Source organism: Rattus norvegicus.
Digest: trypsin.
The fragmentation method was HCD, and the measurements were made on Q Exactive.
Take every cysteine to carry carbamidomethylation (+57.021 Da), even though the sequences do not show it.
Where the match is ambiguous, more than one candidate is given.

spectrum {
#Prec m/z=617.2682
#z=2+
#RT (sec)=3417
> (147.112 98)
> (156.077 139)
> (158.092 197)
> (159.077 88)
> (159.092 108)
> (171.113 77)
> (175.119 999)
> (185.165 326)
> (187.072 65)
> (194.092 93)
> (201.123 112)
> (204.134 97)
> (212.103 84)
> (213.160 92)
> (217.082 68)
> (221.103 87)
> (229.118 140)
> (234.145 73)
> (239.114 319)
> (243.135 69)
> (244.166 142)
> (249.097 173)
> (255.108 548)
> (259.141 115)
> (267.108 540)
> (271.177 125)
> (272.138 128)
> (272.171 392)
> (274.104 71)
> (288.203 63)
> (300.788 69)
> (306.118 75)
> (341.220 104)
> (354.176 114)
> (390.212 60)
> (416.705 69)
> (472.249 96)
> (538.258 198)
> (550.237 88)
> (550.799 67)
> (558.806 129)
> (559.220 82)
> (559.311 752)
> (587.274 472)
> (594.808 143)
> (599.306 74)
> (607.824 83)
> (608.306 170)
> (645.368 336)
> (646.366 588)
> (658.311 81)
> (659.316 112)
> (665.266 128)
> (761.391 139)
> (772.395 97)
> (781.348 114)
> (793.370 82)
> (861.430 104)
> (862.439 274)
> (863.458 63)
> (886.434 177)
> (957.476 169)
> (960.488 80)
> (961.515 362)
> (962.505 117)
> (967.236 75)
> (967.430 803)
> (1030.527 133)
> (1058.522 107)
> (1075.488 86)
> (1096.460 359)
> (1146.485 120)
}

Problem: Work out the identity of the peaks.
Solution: y(1)+ +R 175.12; y(4)+ +EFS 538.26; y(6)+ +QD 781.35; y(7)+ +W 967.43; y(8)+ +E 1096.46; b(2)+ +HE 267.11; y(1)-NH3+ 158.09; b(2)-H2O+ 249.10; a(2)+ 239.11; imm(W) 159.09

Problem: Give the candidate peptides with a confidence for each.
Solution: HEWQDEFSR [firm]

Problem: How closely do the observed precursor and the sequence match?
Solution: The mass error is +0.6 ppm, as the calculated m/z is 617.2678.

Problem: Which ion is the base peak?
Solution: m/z 175.119 is y(1)+: the last residue (R), charge 1+.

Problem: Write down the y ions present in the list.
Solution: y1, y4, y6, y7 and y8.